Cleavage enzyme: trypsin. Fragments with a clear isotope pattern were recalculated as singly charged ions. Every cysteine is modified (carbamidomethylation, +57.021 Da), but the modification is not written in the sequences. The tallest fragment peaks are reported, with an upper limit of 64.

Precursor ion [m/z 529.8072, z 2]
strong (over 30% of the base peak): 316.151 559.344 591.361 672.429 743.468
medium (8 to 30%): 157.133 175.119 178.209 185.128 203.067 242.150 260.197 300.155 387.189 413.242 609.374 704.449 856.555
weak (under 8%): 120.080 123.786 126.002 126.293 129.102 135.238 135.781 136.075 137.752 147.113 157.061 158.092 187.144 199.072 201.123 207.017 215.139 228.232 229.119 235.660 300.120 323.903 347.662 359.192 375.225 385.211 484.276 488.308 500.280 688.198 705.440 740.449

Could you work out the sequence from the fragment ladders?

Precursor m/z 529.8072, charge 2+, neutral mass 1057.600 Da.

Reading the y ions from the C-terminus, with water plus a proton (19.018) as the start:
y1 147.113: +128.095 = K
y2 260.197: +113.084 = L/I
y3 375.225: +115.028 = D
y4 488.308: +113.083 = L/I
y5 559.344: +71.036 = A
y6 672.429: +113.085 = L/I
y7 743.468: +71.039 = A
y8 856.555: +113.087 = L/I
From the final y ion to the full peptide (MH+): 202.05 = a gap that may be D + S (this step gives no order)

We read the b series from the N-terminus, starting from a proton (1.007):
b2 203.067: +202.060 = a gap that may be A + M, or D + S (this step gives no order)
b3 316.151: +113.084 = L/I
b4 387.189: +71.038 = A

So far the sequence reads {202.060}LALALDLK, with masses in place of the unread parts. Read L as L or I.

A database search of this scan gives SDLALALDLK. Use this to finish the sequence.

202.060 = SD (calculated 202.059)
Its calculated mass is 1057.602 Da, and the precursor gives 1057.600.

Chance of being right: 99%
Explained peaks: 147.11 = y1; 260.20 = y2; 375.23 = y3; 488.31 = y4; 559.34 = y5; 672.43 = y6; 743.47 = y7; 856.56 = y8; 203.07 = b2; 316.15 = b3; 387.19 = b4; 129.10 = y1-H2O; 359.19 = a4; 157.13 = LA-CO internal; 185.13 = LA internal; 201.12 = DL-CO internal; 229.12 = DL internal; 300.16 = DLA internal; 413.24 = DLAL internal